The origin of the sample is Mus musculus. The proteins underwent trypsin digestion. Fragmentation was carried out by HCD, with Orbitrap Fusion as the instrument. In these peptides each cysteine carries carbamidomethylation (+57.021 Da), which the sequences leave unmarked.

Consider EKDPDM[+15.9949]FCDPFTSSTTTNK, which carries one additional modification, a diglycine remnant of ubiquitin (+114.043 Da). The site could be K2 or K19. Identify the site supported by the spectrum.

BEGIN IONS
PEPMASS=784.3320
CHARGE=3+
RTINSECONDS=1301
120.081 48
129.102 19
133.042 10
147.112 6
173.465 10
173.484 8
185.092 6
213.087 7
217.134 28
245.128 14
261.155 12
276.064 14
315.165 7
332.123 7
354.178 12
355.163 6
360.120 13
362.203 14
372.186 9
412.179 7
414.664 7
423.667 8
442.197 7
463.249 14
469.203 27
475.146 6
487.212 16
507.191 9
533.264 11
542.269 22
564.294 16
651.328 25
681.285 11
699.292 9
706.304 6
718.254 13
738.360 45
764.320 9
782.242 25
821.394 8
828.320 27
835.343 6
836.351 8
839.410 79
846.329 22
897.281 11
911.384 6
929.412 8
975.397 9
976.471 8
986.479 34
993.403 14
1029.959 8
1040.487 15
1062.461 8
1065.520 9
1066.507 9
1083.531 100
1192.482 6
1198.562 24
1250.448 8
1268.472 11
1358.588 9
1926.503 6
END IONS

What is seen for y7 at 738.360, y8 at 839.410 and y10 at 1083.531 fits K2 and does not fit K19. Result: site K2, EK[+114.0429]DPDM[+15.9949]FCDPFTSSTTTNK.

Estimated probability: 99%
Peak annotations: immonium F = 120.081, y1-H2O = 129.102, immonium C(cam) = 133.042, y1 = 147.112, int(DP-CO) = 185.092, int(DP) = 213.087, int(PF-CO) = 217.134, int(PF) = 245.128, y2 = 261.155, int(CD) = 276.064, b2-H2O = 354.178, b2-NH3 = 355.163, int(PDM[+15.9949]) = 360.120, y3 = 362.203, b2 = 372.186, b6-H2O^2+ = 414.664, b6^2+ = 423.667, y4 = 463.249, b3-H2O = 469.203, int(DPDM[+15.9949]) = 475.146, b3 = 487.212, int(PDM[+15.9949]F) = 507.191, y10-H2O^2+ = 533.264, y10^2+ = 542.269, y5 = 564.294, y6 = 651.328, b5-H2O = 681.285, b5 = 699.292, y7 = 738.360, int(PDM[+15.9949]FCD) = 782.242, y8-H2O = 821.394, b6-H2O = 828.320, y8 = 839.410, b6 = 846.329, y9 = 986.479, b7 = 993.403, y10-H2O = 1065.520, y10-NH3 = 1066.507, y10 = 1083.531, y11 = 1198.562, b9-H2O = 1250.448, y12 = 1358.588